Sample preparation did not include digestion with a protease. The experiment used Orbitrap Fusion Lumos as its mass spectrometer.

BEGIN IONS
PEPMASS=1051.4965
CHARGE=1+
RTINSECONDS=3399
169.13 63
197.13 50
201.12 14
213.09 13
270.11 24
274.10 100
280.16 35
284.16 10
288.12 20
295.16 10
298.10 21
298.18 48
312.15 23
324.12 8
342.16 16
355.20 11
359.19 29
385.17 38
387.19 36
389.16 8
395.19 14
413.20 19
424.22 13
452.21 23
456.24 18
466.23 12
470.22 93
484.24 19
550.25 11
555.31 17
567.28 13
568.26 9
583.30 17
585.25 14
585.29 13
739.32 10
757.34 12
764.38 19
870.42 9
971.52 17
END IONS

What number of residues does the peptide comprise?
Number of residues: 10.

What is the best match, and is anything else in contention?
#1 ATDPVTGDLY (high, 99%)

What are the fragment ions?
* 274.10 = internal TGD
* 470.22 = internal PVTGD
* 298.18 = internal PVT
* 385.17 = b4
* 387.19 = internal TGDL
* 280.16 = internal PVT-H2O
* 312.15 = internal DPV
* 288.12 = b3
* 484.24 = b5
* 413.20 = internal TDPV
* 764.38 = y7
* 456.24 = a5
* 583.30 = internal PVTGDL
* 585.29 = b6
* 567.28 = b6-H2O
* 466.23 = b5-H2O
* 757.34 = b8
* 355.20 = internal PVTG
* 550.25 = y5-H2O
* 295.16 = y2
* 739.32 = b8-H2O
* 870.42 = b9
* 568.26 = y5

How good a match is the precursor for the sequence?
Referenced to the computed m/z of 1051.4942, the error is +2.2 ppm.